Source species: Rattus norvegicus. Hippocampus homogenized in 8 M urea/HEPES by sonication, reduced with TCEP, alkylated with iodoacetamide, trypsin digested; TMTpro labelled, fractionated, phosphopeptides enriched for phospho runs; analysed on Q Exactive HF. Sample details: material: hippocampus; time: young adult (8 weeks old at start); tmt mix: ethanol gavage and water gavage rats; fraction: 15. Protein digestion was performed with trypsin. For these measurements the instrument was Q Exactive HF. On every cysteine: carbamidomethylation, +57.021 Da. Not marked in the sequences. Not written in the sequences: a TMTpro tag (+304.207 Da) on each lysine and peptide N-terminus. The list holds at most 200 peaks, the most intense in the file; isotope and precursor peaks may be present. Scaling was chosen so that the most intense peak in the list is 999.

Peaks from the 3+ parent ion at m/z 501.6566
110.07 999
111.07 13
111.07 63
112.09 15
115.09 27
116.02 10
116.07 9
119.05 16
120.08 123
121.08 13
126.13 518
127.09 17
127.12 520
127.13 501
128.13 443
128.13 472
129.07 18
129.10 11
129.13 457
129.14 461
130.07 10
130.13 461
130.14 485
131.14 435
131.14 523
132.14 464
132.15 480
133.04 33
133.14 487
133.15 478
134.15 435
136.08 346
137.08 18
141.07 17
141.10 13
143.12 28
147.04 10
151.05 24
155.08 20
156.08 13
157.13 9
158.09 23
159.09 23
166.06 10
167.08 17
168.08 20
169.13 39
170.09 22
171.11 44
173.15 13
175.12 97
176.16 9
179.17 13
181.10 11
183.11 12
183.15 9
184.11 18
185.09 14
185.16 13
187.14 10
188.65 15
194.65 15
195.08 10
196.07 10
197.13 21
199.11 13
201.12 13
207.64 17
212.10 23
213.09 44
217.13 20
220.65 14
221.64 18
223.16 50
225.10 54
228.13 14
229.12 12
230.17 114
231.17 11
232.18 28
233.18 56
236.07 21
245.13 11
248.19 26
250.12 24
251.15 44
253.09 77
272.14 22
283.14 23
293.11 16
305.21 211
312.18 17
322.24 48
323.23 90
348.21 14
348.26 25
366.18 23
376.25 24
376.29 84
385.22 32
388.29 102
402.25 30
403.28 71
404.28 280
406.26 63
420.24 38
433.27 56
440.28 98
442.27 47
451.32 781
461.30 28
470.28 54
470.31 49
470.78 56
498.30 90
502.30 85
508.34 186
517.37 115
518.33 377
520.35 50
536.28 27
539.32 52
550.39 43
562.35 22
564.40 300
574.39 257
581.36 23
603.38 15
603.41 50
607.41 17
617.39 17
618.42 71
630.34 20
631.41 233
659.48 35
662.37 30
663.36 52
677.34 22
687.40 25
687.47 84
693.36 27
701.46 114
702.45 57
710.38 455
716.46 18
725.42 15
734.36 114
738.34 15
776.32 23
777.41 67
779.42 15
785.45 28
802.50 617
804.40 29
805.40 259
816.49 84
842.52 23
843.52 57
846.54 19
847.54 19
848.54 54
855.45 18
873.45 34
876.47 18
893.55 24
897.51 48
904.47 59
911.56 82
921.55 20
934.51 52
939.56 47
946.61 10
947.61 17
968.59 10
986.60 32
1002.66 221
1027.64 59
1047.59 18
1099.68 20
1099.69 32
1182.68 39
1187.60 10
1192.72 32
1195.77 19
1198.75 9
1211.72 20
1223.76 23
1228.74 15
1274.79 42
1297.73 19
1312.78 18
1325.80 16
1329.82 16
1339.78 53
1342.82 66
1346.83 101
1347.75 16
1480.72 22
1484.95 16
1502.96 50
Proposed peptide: VIGIDHIK [0.99]
PTMs: only the fixed ones
Molecular formula: C57[13C]14H121N13[15N]4O17
Precursor mass error: +0.2 ppm
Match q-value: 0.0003
Source protein: Protein-L-isoaspartate(D-aspartate) O-methyltransferase (Pcmt1, P22062)
Taxon: Rattus norvegicus
Residues whose order the peaks leave open: none
Matched peaks: 110.07 immonium H, 451.32 y1, 802.50 b5, 131.14 reporter ion, 127.12 reporter ion, 126.13 reporter ion, 127.13 reporter ion, 133.14 reporter ion, 130.14 reporter ion, 132.15 reporter ion, 133.15 reporter ion, 128.13 reporter ion, 132.14 reporter ion, 130.13 reporter ion, 129.14 reporter ion, 129.13 reporter ion, 128.13 reporter ion, 131.14 reporter ion, 134.15 reporter ion, 564.40 y2, 404.28 b1, 574.39 b3, 305.21 whole tag, 517.37 b2, 701.46 y3, 376.29 a1, 687.47 b4, 816.49 y4, 911.56 y5-H2O, 253.09 internal-DH, 111.07 immonium H isotope, 470.78 b6^2 isotope, 470.28 b6^2, 225.10 internal-DH-CO, 223.16 internal-HI-CO, 1502.96 precursor, 939.56 b6, 171.11 internal-IG, 251.15 internal-HI, 659.48 a4, 1099.69 y7, 986.60 y6, 143.12 internal-IG-CO, 366.18 internal-IDH, 921.55 b6-H2O, 201.12 internal-ID-CO, 229.12 internal-ID, 968.59 y6-H2O